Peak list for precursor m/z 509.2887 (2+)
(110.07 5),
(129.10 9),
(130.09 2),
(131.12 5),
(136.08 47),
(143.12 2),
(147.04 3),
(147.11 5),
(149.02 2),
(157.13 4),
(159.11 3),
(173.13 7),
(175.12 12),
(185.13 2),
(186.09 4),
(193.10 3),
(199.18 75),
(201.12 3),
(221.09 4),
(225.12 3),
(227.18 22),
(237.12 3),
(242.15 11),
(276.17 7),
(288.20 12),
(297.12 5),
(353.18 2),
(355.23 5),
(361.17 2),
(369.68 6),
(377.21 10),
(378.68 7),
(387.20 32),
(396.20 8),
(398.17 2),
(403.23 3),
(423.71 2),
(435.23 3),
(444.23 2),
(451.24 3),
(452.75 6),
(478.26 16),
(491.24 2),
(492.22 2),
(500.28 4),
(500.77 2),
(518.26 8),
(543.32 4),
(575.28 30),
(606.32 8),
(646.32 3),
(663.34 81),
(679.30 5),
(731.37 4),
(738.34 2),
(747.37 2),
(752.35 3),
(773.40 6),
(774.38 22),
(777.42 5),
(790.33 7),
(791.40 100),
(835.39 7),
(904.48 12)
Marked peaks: 175.12: y1 +R, 276.17: y2 +T, 377.21: y3 +T, 478.26: y4 +T, 606.32: y5 +Q, 663.34: y6 +G, 791.40: y7 +Q, 396.20: y7²⁺, 904.48: y8 +L, 452.75: y8²⁺, 227.18: b2 +LL, 355.23: b3 +Q, 773.40: y7-H2O, 774.38: y7-NH3, 387.20: y7-H2O²⁺, 444.23: y8-NH3²⁺, 199.18: a2, 500.28: parent-H2O²⁺, 500.77: parent-NH3²⁺, 186.09: internal QG, 242.15: internal LQ
Best match: LLQGQTTTR [almost certain, 99%]
Share of listed intensity explained: 64%
Observed mass: 1016.563 Da
Specificity: one end was not made by the enzyme

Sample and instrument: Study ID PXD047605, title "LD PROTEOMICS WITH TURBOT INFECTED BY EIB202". The sample is from Scophthalmus maximus. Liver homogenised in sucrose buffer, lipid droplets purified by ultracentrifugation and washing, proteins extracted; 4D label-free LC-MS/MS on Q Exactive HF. The sample: material: liver lipid droplets; time: 48 hours post-injection; treatment: PBS injection (control). The peptides result from digestion with trypsin. Recorded with HCD fragmentation (instrument: Q Exactive HF).